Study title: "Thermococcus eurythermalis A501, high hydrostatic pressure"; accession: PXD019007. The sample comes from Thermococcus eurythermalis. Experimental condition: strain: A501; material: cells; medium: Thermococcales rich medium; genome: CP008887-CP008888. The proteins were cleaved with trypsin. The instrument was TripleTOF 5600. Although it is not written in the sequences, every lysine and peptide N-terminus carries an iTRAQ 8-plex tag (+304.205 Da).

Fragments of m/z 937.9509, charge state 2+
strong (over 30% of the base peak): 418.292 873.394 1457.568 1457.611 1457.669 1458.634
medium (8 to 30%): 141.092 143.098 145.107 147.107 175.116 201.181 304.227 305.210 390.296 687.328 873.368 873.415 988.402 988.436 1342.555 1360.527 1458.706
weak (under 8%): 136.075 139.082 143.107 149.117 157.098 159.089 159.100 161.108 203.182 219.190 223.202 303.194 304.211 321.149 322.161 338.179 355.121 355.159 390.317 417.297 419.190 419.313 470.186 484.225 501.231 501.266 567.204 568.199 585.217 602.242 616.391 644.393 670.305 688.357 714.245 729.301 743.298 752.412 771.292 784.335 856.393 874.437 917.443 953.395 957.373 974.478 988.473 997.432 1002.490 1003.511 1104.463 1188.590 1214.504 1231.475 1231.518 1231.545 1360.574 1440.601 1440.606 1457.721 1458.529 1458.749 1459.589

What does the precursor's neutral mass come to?
That works out to 1873.887 Da: (m/z − 1.00728) × 2.

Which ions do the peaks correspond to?
y1 (175.116) | y2 (338.179) | y4 (687.328) | y5 (873.415) | y6 (988.436) | y8 (1231.518) | y9 (1360.574) | y10 (1457.611) | y10²⁺ (729.301) | b1 (418.292) | b3 (644.393) | b6 (1002.490) | b7 (1188.590) | y3-NH3 (484.225) | y4-NH3 (670.305) | y5-NH3 (856.393) | y8-NH3 (1214.504) | y9-H2O (1342.555) | y10-NH3 (1440.601) | a1 (390.296) | a3 (616.391) | int PEQ (355.159) | int PEQD (470.186) | int PEQDD (585.217) | int PEQDDW (771.292) | imm Y (136.075) | imm W (159.089)

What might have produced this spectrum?
LPEQDDWWYYR (confidence 99%)

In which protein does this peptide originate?
Small ribosomal subunit protein eS19 (rps19e, A0A097QW00), residues 44 to 54.

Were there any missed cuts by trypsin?
The peptide contains none.

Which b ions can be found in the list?
b1, b3, b6 and b7.

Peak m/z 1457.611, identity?
Identity of m/z 1457.611: y10 - the last 10 residues (PEQDDWWYYR), charge 1+.